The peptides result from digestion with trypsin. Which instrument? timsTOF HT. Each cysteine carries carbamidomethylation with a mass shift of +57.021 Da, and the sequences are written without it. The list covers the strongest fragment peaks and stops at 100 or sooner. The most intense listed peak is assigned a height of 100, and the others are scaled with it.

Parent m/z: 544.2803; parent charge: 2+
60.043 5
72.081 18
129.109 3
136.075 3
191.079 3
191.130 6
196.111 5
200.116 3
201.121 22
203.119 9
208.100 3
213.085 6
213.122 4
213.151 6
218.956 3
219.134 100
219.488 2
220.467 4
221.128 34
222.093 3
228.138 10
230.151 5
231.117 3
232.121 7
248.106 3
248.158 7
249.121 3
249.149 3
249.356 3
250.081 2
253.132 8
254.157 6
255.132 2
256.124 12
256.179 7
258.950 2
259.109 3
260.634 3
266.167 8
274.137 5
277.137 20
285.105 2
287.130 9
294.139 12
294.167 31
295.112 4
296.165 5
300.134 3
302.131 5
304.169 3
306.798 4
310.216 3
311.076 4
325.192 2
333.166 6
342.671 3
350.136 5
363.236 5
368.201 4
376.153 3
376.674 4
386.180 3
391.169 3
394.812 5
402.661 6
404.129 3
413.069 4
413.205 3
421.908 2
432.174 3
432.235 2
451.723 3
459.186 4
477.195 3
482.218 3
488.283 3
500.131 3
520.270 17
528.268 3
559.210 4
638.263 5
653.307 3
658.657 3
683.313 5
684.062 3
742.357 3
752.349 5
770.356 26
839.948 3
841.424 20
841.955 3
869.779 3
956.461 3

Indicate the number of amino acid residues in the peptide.
Number of residues: 9.

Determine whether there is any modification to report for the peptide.
No, there is none to report.

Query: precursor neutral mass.
1086.546 Da, calculated as (m/z − 1.00728) × 2.

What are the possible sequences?
RHPEYSVSL
Conf.: very high

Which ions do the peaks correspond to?
ion	m/z
y(2)+	219.134
b(2)+	294.167
b(4)+	520.270
b(4)++	260.634
b(5)+	683.313
b(6)+	770.356
b(8)+	956.461
y(2)-H2O+	201.121
b(2)-NH3+	277.137
b(5)-H2O++	333.166
b(6)-H2O+	752.349
b(6)-H2O++	376.674
a(2)+	266.167
int. PEYS	477.195
S immonium	60.043
V immonium	72.081
Y immonium	136.075

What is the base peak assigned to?
Assignment for m/z 219.134: y(2)+, i.e. the last 2 residues (SL), charge 1+.

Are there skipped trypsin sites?
Cleavage did not occur after R1; the total is 1.